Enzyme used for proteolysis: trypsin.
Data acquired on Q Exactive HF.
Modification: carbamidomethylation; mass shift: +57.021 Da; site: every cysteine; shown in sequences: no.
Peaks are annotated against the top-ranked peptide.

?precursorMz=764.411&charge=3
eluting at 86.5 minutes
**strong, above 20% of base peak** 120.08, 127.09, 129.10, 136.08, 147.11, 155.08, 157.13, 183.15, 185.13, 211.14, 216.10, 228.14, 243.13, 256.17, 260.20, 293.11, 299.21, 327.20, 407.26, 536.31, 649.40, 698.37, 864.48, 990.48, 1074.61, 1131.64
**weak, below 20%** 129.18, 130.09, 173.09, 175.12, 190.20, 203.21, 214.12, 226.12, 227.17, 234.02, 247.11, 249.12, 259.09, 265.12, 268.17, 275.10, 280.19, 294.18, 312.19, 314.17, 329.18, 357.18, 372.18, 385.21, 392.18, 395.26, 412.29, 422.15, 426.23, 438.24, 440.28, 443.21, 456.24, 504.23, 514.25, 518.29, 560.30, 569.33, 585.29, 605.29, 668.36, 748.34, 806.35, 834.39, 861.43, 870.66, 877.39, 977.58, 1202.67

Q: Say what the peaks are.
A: y_1 at 147.11, y_2 at 260.20, y_3 at 407.26, y_4 at 536.31, y_5 at 649.40, y_7 at 864.48, y_8 at 977.58, y_9 at 1074.61, y_10 at 1131.64, y_11 at 1202.67, b_2 at 185.13, b_3 at 256.17, b_4 at 327.20, b_5 at 440.28, b_6 at 569.33, b_7 at 698.37, b_8 at 861.43, b_9 at 990.48, y_1-H2O at 129.10, y_1-NH3 at 130.09, y_4-H2O at 518.29, a_2 at 157.13, a_4 at 299.21, a_5 at 412.29, int GP-CO at 127.09, int GP at 155.08, int PI-CO at 183.15, int PI at 211.14, int AAA at 214.12, int TN at 216.10, int AGP at 226.12, int NI at 228.14, int LE at 243.13, int EE at 259.09, int EY-CO at 265.12, int GPI at 268.17, int EY-H2O at 275.10, int EY at 293.11, int PIT-H2O at 294.18, int PIT at 312.19, int ITN at 329.18, int NIE at 357.18, int LEE at 372.18, int AALE at 385.21, int YEV at 392.18, int EEY at 422.15, int PITN at 426.23, int ALEE at 443.21, int PITNIE at 668.36, Imm-F at 120.08, Imm-Y at 136.08

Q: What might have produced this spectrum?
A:
  LAAALEEYEVAGPITNIEFIK, secure, 99%

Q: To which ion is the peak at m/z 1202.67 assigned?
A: That peak, m/z 1202.67, is y_11: the last 11 residues (AGPITNIEFIK), charge 1+.